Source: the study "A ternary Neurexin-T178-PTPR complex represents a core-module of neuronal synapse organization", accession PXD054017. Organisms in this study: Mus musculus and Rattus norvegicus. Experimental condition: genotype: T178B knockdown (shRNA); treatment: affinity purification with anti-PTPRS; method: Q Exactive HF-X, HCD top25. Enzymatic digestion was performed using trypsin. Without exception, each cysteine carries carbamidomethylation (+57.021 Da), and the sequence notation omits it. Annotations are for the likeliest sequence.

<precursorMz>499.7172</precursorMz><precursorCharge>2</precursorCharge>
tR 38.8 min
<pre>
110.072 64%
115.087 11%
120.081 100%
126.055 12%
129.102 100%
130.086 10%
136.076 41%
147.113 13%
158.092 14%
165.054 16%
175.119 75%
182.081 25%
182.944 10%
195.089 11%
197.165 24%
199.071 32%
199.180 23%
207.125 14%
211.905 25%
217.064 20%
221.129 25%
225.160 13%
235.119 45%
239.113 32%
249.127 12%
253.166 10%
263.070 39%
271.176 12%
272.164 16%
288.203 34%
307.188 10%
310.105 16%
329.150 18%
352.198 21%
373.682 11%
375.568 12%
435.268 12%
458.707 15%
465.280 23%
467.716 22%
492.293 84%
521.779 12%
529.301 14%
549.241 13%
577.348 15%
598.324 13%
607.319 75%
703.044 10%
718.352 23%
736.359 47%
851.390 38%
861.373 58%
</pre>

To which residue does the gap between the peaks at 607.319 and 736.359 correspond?
The distance between the peaks is 129.040, which fits the residue mass of glutamate (E), 129.043.

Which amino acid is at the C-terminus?
R = arginine.

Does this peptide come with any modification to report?
Yes, this peptide has oxidation on M1.

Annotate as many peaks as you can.
175.119  y1 +R
288.203  y2 +L
435.268  y3 +F
492.293  y4 +G
607.319  y5 +D
736.359  y6 +E
851.390  y7 +D
263.070  b2 +M[Oxidation]D
158.092  y1-17
271.176  y2-17
718.352  y6-18
199.071  b2-64
467.716  prec-64^2+
120.081  immonium F

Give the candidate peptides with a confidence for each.
M[Oxidation]DEDGFLR
Confidence: confident